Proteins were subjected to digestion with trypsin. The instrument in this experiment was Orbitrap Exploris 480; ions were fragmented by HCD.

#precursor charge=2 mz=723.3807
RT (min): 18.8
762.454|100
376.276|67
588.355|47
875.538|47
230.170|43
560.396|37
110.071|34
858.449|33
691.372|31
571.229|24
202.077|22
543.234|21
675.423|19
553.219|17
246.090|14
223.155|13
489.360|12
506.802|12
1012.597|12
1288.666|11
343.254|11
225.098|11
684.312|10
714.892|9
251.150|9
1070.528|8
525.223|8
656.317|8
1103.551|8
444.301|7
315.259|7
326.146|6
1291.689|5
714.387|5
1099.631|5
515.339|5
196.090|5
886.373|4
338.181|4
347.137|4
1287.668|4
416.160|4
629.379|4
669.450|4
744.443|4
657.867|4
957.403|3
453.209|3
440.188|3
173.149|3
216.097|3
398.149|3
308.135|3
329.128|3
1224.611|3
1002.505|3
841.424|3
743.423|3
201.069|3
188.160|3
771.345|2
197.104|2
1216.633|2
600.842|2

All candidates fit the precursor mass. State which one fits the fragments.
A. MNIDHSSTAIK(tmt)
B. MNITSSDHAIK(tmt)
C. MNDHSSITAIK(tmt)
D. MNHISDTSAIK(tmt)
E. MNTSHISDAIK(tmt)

Option E.

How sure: 0.90
Annotation:
y1: 376.276
y2: 489.360
y3: 560.396
y4: 675.423
y5: 762.454
y6: 875.538
y7: 1012.597
y7^2+: 506.802
y8: 1099.631
y9^2+: 600.842
y10^2+: 657.867
b2: 246.090
b3: 347.137
b5: 571.229
b6: 684.312
b7: 771.345
b8: 886.373
b9: 957.403
y5-H2O: 744.443
b3-H2O: 329.128
b4-H2O: 416.160
b5-H2O: 553.219
a5: 543.234
a6: 656.317
SH-CO internal: 197.104
NT internal: 216.097
HI-CO internal: 223.155
SH internal: 225.098
HI internal: 251.150
TSH-H2O internal: 308.135
TSH internal: 326.146
SHI internal: 338.181
NTSH internal: 440.188
HISD internal: 453.209
immonium H: 110.071
whole tag: 230.170